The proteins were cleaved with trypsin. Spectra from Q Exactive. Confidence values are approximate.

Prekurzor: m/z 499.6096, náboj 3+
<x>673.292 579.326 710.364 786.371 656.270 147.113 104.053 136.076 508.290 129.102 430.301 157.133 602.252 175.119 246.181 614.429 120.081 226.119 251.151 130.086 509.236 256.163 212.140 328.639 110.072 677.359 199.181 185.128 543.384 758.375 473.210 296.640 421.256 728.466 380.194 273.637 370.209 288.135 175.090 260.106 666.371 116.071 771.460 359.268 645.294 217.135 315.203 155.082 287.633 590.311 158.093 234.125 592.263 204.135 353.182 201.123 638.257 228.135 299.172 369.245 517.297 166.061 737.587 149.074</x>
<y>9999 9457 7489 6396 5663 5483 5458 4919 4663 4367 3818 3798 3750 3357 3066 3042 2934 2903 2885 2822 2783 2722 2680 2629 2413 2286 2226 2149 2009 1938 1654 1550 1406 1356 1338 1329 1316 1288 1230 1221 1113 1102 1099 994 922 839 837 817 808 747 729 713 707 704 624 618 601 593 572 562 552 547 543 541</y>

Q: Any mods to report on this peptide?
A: Yes. To report: oxidation on M5.

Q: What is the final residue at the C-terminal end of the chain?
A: K = lysine.

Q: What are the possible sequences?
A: {"IHEEM(ox)INALAIVK": "99%"}

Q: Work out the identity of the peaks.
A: immonium M 104.05 | immonium H 110.07 | y1-H2O 129.10 | y1-NH3 130.09 | y1 147.11 | y2 246.18 | b2 251.15 | internal-INA 299.17 | b5++ 328.64 | y3 359.27 | internal-NALA 370.21 | b3 380.19 | y4 430.30 | b4 509.24 | y5 543.38 | y6 614.43 | b5-H2O 638.26 | b5 656.27 | y7 728.47

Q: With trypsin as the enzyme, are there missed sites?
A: Count: 0.